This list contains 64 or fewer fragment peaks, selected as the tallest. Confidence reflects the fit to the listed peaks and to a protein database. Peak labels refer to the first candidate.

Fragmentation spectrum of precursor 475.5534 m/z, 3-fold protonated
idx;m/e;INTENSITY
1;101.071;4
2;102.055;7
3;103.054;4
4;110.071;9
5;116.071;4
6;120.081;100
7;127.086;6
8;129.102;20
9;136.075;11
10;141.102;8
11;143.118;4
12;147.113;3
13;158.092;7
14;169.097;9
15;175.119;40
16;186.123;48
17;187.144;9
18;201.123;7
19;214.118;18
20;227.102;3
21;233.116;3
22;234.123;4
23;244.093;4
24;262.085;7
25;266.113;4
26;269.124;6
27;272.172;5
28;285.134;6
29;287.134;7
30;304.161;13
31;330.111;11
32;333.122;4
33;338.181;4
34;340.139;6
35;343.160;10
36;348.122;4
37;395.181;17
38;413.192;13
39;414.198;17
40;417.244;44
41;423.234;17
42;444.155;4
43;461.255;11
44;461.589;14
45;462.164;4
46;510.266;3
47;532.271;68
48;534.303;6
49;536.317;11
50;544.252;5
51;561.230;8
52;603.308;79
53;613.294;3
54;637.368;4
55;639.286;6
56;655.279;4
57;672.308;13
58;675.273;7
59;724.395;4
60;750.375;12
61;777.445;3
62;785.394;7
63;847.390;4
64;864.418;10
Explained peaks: 175.12 (y1 +R), 304.16 (y2 +E), 417.24 (y3 +I), 532.27 (y4 +D), 603.31 (y5 +A), 750.38 (y6 +F), 864.42 (y7 +N), 214.12 (b2 +NV), 343.16 (b3 +E), 414.20 (b4 +A), 561.23 (b5 +M[Oxidation]), 675.27 (b6 +N), 158.09 (y1-NH3), 287.13 (y2-NH3), 847.39 (y7-NH3), 186.12 (a2), 262.09 (internal M[Oxidation]N), 330.11 (internal EAM[Oxidation]-H2O), 333.12 (internal AM[Oxidation]N), 348.12 (internal EAM[Oxidation]), 462.16 (internal EAM[Oxidation]N), 102.06 (E immonium), 120.08 (F immonium)
Peptide: NVEAM[Oxidation]NFADIER (prob. 99%)
PTMs: oxidation on M5
Formula: C59H93N17O22S
Precursor error: -1.3 ppm
Explained intensity: 65%
Backbone bonds with an ion: 10 of 11
Protein: Dihydrolipoyllysine-residue succinyltransferase component of 2-oxoglutarate dehydrogenase complex, mitochondrial (DLST, P36957)
Protein positions: 334-345
Precursor neutral mass: 1423.638 Da
Order taken from the database: N1-V2

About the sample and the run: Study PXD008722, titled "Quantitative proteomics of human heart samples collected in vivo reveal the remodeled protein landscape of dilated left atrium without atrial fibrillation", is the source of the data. Sample: Homo sapiens. enzyme=trypsin. MS2 spectra: HCD, acquired on Q Exactive.